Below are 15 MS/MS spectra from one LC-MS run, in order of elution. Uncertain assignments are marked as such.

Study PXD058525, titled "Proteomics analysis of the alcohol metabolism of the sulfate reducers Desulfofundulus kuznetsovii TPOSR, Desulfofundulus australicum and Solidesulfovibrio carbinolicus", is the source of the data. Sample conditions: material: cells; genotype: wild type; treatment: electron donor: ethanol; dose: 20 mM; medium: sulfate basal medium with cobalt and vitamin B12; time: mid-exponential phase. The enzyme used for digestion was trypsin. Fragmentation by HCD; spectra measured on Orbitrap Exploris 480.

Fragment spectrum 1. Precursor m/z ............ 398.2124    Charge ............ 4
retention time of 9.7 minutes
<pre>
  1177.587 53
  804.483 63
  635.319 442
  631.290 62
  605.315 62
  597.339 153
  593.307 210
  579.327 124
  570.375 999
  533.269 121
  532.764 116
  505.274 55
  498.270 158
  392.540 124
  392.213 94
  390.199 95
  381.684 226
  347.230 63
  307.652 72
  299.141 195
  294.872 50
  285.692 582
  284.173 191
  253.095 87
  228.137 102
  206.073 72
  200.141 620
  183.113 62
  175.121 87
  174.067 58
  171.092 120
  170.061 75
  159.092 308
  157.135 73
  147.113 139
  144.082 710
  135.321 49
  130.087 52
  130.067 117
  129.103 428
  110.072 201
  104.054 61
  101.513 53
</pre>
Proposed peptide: no confident match

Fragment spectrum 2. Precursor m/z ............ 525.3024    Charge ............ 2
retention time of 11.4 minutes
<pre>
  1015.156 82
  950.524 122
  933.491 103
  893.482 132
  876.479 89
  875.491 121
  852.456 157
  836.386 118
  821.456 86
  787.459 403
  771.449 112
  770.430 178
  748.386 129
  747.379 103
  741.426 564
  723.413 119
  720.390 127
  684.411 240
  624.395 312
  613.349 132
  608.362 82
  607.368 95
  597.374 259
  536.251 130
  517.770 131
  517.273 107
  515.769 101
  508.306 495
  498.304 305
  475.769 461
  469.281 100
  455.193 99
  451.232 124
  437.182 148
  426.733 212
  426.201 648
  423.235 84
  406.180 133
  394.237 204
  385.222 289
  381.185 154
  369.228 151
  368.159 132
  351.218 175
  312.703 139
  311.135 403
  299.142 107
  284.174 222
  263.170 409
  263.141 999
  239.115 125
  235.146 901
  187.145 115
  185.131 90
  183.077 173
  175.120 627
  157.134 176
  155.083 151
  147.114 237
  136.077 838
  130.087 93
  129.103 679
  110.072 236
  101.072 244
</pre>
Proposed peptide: VYYVPPRR
Confidence: moderate
Fragment annotation: immonium Y = 136.08 | y1 = 175.12 | a2 = 235.15 | b2 = 263.14 | y4^2 = 263.17 | y5^2 = 312.70 | internal-PPR = 351.22 | y6^2 = 394.24 | b3 = 426.20 | y7^2 = 475.77 | y4-NH3 = 508.31 | y5-NH3 = 607.37 | y5 = 624.40 | y6-NH3 = 770.43 | y6 = 787.46 | b7 = 875.49 | y7-NH3 = 933.49 | y7 = 950.52

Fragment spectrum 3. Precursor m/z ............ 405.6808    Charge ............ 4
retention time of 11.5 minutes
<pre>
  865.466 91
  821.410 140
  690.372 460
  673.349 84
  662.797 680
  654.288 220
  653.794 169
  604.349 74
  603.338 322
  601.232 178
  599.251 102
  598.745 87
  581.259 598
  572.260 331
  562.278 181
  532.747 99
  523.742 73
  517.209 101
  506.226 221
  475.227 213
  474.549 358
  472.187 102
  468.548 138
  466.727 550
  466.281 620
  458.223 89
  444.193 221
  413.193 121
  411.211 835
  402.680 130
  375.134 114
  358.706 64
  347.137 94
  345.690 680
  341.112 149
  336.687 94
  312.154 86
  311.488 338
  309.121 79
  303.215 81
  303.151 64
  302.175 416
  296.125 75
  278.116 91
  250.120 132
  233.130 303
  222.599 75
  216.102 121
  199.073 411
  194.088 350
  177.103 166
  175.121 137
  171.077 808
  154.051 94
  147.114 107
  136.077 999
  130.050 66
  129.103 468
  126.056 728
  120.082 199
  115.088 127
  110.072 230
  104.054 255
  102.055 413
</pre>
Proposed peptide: no confident match

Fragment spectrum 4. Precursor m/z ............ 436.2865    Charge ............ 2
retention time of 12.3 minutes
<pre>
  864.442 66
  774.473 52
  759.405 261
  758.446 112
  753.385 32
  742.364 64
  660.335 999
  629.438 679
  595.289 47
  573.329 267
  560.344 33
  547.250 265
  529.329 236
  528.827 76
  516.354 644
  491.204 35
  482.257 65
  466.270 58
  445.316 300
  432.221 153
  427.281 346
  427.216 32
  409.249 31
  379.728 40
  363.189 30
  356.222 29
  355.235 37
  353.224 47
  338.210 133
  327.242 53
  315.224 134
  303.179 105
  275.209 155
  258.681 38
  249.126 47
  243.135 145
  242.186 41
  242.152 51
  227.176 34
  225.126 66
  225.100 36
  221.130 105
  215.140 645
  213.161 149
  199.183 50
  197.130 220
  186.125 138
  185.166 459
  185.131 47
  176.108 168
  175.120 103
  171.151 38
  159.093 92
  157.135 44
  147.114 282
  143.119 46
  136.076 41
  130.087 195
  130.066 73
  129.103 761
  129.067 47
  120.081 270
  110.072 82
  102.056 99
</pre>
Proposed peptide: EILAGIKK
Confidence: moderate
Fragment annotation: a1 = 102.06 | y1-H2O = 129.10 | y1-NH3 = 130.09 | y1 = 147.11 | a2 = 215.14 | b2-H2O = 225.13 | internal-LAG = 242.15 | b2 = 243.14 | y5^2 = 258.68 | y2 = 275.21 | y6^2 = 315.22 | b3-H2O = 338.21 | internal-ILAG = 355.24 | b3 = 356.22 | b4-H2O = 409.25 | precursor-H2O^2 = 427.28 | y4 = 445.32 | b5-H2O = 466.27 | y5 = 516.35 | y6 = 629.44

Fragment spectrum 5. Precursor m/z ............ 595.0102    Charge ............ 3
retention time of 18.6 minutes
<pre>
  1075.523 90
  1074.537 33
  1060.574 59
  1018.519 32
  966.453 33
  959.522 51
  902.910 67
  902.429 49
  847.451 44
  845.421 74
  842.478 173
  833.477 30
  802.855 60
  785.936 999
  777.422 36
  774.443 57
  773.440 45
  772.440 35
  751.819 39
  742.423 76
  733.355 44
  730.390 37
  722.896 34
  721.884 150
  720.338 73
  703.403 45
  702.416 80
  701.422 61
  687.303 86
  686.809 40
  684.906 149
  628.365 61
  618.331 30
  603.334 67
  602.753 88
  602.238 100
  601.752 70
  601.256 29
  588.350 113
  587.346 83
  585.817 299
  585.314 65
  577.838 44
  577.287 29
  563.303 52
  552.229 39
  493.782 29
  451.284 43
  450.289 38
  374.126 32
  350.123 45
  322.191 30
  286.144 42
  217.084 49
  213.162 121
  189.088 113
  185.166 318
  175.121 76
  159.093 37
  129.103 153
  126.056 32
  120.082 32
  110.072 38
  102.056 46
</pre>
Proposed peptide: VLSDLTPREEQVLRK
Confidence: high
Fragment annotation: immonium E = 102.06 | y1-H2O = 129.10 | a2 = 185.17 | b2 = 213.16 | y9^2 = 577.84 | y10^2 = 628.37 | y11^2 = 684.91 | y12^2 = 742.42 | y13-NH3^2 = 777.42 | y13^2 = 785.94 | y14-H2O^2 = 833.48 | y14^2 = 842.48

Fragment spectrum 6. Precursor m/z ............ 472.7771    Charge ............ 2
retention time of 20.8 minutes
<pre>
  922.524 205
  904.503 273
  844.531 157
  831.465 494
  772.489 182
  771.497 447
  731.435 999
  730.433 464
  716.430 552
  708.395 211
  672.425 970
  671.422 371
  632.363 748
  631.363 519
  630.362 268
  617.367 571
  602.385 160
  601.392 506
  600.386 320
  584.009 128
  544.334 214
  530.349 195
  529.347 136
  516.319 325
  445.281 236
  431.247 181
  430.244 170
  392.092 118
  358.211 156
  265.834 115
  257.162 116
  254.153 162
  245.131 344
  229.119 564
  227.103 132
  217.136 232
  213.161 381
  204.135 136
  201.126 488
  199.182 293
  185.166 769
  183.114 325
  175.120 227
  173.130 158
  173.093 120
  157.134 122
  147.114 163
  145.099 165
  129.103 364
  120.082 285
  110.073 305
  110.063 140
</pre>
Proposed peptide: LDVTAGLAGK
Confidence: very high
Fragment annotation: y1-H2O = 129.10 | y1 = 147.11 | a2 = 201.13 | y2 = 204.14 | b2 = 229.12 | y3-H2O = 257.16 | y5 = 445.28 | y6 = 516.32 | y7 = 617.37 | y8 = 716.43 | y9 = 831.47

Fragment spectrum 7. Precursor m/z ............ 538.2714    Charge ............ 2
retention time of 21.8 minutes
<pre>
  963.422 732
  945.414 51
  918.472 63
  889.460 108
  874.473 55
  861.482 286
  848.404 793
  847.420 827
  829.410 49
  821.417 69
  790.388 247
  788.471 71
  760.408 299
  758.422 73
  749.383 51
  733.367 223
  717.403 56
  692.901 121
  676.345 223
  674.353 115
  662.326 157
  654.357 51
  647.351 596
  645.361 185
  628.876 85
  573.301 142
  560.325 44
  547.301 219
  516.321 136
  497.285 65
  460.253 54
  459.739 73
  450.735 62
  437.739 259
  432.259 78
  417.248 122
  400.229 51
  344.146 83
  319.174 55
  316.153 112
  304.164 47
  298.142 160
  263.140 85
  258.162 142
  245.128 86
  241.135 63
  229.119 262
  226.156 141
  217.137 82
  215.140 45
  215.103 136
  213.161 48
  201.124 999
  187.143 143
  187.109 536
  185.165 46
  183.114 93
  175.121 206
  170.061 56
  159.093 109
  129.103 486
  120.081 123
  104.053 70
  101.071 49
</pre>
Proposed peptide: DLSDEVIER
Confidence: very high
Fragment annotation: y1 = 175.12 | a2 = 201.12 | b2 = 229.12 | b3-H2O = 298.14 | y2 = 304.16 | b3 = 316.15 | y3 = 417.25 | y4 = 516.32 | y5 = 645.36 | y7-H2O = 829.41 | y7 = 847.42
Looks chimeric with: IDDADSWVR, 2+, precursor 538.76. Ions: b3 = 344.15 | y4 = 547.30 | y5 = 662.33 | y6 = 733.37 | y8 = 963.42

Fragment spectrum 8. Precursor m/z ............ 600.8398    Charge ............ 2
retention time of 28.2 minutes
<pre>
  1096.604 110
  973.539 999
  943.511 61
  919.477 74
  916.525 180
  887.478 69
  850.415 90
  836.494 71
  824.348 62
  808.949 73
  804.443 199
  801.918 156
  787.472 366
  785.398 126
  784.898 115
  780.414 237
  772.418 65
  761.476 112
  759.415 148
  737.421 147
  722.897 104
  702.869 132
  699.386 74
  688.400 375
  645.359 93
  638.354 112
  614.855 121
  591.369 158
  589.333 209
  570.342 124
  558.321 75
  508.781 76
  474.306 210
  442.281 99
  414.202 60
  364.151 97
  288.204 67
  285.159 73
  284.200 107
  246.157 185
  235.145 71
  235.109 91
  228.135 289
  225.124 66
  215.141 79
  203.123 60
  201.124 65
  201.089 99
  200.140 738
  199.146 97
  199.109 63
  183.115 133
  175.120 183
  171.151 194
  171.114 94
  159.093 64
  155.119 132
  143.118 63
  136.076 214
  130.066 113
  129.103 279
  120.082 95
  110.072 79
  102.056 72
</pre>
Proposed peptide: NLGEVVDLSVR
Confidence: high
Fragment annotation: immonium E = 102.06 | y1 = 175.12 | a2 = 200.14 | b2 = 228.14 | b3 = 285.16 | b4 = 414.20 | y4 = 474.31 | y5 = 589.33 | y6 = 688.40 | y7 = 787.47 | y8 = 916.53 | y9 = 973.54
Looks chimeric with: AEYVVFGSISK, 2+, precursor 600.32. Ions: b2 = 201.09 | b3 = 364.15 | y6 = 638.35 | y7 = 737.42 | y8 = 836.49

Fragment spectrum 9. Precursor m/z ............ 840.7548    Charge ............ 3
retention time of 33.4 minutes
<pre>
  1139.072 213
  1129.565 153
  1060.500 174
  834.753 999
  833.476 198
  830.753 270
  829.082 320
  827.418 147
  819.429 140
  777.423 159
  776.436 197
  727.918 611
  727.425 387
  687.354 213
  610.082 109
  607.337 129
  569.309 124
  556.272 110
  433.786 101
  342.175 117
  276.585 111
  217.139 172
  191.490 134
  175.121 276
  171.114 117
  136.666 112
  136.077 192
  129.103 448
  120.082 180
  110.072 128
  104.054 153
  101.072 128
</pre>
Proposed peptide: no reliable match

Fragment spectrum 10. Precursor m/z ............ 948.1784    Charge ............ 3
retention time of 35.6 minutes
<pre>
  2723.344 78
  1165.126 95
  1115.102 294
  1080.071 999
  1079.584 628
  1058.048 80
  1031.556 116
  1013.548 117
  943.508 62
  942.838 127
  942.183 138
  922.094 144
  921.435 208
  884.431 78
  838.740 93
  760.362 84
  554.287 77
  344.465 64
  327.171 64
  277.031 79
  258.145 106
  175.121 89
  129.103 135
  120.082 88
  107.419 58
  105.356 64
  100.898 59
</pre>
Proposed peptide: GISVSAVAPGPVGTELFLTGKTPEMVER
Confidence: low
Fragment annotation: immonium F = 120.08 | y1 = 175.12 | b3 = 258.15 | y6 = 760.36 | precursor-H2O^3 = 942.18 | y20^2 = 1079.58 | y21^2 = 1115.10

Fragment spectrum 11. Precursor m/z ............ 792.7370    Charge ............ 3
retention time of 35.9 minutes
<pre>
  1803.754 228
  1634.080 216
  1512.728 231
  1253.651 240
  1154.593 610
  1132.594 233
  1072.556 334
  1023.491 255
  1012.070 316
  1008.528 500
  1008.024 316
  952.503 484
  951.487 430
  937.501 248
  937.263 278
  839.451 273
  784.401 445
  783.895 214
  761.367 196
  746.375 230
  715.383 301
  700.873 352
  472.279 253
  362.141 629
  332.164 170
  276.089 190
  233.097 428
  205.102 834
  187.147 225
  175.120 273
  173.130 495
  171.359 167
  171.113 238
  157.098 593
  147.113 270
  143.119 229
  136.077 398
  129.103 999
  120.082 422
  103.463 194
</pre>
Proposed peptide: TMEIGGFKLTFKDLEFEENK
Confidence: high
Fragment annotation: immonium F = 120.08 | y1-H2O = 129.10 | y1 = 147.11 | a2 = 205.10 | b2 = 233.10 | b3 = 362.14 | y16^2 = 951.49 | y17^2 = 1008.02 | y17^2 iso1 = 1008.53 | y18^2 = 1072.56

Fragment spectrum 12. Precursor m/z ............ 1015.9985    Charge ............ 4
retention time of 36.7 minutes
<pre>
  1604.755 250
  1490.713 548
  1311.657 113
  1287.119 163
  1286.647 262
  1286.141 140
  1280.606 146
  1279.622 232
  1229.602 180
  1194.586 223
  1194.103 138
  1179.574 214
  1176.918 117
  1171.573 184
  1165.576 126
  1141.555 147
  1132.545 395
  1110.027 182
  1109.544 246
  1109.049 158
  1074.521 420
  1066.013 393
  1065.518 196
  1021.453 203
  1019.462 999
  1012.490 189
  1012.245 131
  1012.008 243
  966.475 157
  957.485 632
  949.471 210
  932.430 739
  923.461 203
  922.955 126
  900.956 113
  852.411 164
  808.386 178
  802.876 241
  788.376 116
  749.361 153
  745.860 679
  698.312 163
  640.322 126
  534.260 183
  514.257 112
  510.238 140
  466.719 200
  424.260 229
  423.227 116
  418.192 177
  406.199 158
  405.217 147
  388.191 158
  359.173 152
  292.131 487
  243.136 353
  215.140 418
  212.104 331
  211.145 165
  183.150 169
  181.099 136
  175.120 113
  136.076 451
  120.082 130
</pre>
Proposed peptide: EIYQPW[Oxidation]HTFKDNVGISTDPIVNPNFISPHNFMMR
Confidence: moderate
Runners-up: EIYQPWH[Oxidation]TFKDNVGISTDPIVNPNFISPHNFMMR (very low); EIYQP[Oxidation]WHTFKDNVGISTDPIVNPNFISPHNFMMR (very low)
Positional isomers that this scan does not fully resolve.
Fragment annotation (top candidate): immonium F = 120.08 | immonium Y = 136.08 | y1 = 175.12 | internal-PI-CO = 183.15 | internal-PI = 211.15 | internal-NP = 212.10 | a2 = 215.14 | b2 = 243.14 | internal-YQ = 292.13 | internal-PNF = 359.17 | b3-H2O = 388.19 | internal-IYQ = 405.22 | b3 = 406.20 | y6^2 = 418.19 | internal-PIVN = 424.26 | y7^2 = 466.72 | y8^2 = 510.24 | b4 = 534.26 | y10^2 = 640.32 | y5 = 698.31 | y12^2 = 745.86 | b12^2 = 788.38 | y13^2 = 802.88 | y14^2 = 852.41 | b15^2 = 922.96 | b15^2 iso1 = 923.46 | y7 = 932.43 | y16^2 = 957.49 | b16^2 = 966.48 | y8 = 1019.46 | y18^2 = 1065.52 | b18-NH3^2 = 1066.01 | b18^2 = 1074.52 | y19^2 = 1109.05 | y19^2 iso1 = 1109.54 | y9 = 1132.55 | y20^2 = 1165.58 | b20^2 = 1179.57 | y21^2 = 1194.10 | y10 = 1279.62 | b22^2 = 1286.14 | b22^2 iso1 = 1286.65 | y12 = 1490.71 | y13 = 1604.76

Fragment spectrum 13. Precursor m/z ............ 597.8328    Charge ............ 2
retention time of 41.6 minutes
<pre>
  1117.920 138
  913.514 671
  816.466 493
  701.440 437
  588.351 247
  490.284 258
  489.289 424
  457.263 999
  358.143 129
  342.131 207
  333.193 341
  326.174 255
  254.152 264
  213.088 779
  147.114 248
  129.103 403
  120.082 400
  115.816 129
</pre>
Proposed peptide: no peptide assigned

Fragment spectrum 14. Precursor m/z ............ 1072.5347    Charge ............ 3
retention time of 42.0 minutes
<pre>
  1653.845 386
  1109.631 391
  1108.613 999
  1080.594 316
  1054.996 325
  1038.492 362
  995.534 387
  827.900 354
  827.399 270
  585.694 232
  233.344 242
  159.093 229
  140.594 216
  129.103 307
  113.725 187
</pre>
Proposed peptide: NGSERLPQILPNWGPGNSFLFDDSQELGK
Confidence: low
Fragment annotation: y1-H2O = 129.10 | immonium W = 159.09 | y15^2 = 827.40 | y15^2 iso1 = 827.90 | b9 = 995.53 | y9 = 1038.49 | b10 = 1108.61

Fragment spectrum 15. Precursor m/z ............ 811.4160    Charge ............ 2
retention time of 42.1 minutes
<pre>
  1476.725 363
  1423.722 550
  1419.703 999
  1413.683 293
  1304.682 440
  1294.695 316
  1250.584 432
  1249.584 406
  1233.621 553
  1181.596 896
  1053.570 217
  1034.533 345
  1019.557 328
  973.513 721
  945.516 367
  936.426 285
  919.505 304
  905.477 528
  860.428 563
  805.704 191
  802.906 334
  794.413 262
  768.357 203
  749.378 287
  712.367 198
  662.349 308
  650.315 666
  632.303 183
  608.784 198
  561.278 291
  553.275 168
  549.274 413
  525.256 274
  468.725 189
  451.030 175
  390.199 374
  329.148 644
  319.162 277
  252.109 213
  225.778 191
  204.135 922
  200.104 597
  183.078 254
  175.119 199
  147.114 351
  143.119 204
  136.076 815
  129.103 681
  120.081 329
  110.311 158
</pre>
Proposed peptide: no reliable match